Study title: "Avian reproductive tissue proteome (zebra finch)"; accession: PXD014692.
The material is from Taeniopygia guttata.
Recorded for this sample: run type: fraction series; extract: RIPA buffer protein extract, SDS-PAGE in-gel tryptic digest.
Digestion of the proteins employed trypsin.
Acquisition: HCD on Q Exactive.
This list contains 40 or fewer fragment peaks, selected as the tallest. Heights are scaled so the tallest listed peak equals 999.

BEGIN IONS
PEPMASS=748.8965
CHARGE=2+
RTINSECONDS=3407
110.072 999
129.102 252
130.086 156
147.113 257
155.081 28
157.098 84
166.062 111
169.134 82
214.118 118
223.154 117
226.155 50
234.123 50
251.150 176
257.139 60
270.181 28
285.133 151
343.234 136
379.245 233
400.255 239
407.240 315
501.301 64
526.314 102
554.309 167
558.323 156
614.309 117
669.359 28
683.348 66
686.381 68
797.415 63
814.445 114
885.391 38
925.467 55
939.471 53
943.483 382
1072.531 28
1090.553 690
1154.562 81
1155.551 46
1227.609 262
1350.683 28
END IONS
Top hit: GVIHFEQQGTGPVK [almost certain, 99%]
Modifications: none; Formula: C67H105N19O20; Calculated monoisotopic mass: 1495.7783 Da; Error: +0.1 ppm; Share of listed intensity explained: 92%; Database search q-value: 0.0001; Neutral mass: 1495.778 Da
Fragment matches: 110.072 = H immonium; 129.102 = a2; 130.086 = y1-NH3; 147.113 = y1; 155.081 = int(GP); 157.098 = b2; 223.154 = int(IH-CO); 251.150 = int(IH); 257.139 = int(HF-CO); 270.181 = b3; 285.133 = int(HF); 343.234 = y3; 379.245 = a4; 400.255 = y4; 407.240 = b4; 501.301 = y5; 526.314 = a5; 554.309 = b5; 558.323 = y6; 614.309 = y11 2+; 669.359 = y7-NH3; 683.348 = b6; 686.381 = y7; 797.415 = y8-NH3; 814.445 = y8; 925.467 = y9-H2O; 939.471 = b8; 943.483 = y9; 1072.531 = y10-H2O; 1090.553 = y10; 1154.562 = b11; 1227.609 = y11; 1350.683 = b13